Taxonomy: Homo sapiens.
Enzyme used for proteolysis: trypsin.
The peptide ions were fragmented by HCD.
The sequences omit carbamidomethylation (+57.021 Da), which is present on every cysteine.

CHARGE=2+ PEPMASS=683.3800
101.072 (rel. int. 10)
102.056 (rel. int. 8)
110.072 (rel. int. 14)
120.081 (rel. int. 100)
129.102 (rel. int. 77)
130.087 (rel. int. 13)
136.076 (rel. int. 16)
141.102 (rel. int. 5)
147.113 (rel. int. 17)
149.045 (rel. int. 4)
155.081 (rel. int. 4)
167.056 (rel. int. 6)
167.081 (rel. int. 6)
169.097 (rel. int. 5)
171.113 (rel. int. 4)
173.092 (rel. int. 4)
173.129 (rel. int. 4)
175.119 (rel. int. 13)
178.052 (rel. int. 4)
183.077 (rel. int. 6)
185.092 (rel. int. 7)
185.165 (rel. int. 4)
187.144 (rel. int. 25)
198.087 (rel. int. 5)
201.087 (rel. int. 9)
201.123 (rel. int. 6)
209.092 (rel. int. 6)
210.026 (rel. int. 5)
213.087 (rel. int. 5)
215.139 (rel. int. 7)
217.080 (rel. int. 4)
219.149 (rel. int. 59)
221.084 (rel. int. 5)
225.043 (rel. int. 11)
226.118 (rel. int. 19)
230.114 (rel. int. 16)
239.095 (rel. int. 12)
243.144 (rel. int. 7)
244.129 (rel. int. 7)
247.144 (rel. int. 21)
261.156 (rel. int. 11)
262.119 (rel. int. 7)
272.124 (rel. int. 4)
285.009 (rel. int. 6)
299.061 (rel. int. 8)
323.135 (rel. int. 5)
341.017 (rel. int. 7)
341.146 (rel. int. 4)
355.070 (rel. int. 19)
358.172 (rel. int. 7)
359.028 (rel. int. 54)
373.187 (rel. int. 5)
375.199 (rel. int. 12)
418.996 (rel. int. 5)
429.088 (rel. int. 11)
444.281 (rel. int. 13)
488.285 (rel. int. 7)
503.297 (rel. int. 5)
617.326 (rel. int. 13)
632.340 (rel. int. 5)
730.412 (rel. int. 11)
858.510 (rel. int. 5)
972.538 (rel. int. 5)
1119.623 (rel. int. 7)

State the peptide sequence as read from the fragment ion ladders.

The 2+ precursor at m/z 683.3800 corresponds to a neutral mass of 1364.745 Da.

y ions in order from the C-terminus, measured from water plus a proton (19.018):
y1 147.113: +128.095 = K
y2 261.156: +114.043 = N
y3 375.199: +114.043 = N
y4 488.285: +113.086 = L/I
y5 617.326: +129.041 = E
y6 730.412: +113.086 = L/I
y7 858.510: +128.098 = K
y8 972.538: +114.028 = N
y9 1119.623: +147.085 = F
From the final y ion to the full peptide (MH+): 246.13 = a gap that fits F + V (order open)

Reading, N- to C-terminus: <246.13>FNKLELNNK (unresolved stretches are given as masses). L is written for L/I.

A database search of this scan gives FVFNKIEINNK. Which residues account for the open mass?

FV accounts for the 246.13 gap (calc. 246.137).
Peptide mass: 1364.745 Da (calculated).

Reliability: 0.99
Peaks accounted for: immonium E 102.056, immonium F 120.081, y1-H2O 129.102, y1-NH3 130.087, y1 147.113, a2 219.149, y2-H2O 243.144, y2-NH3 244.129, b2 247.144, y2 261.156, y3-NH3 358.172, y3 375.199, y4 488.285, int(FNKI) 503.297, y5 617.326, y6 730.412, y7 858.510, y8 972.538, y9 1119.623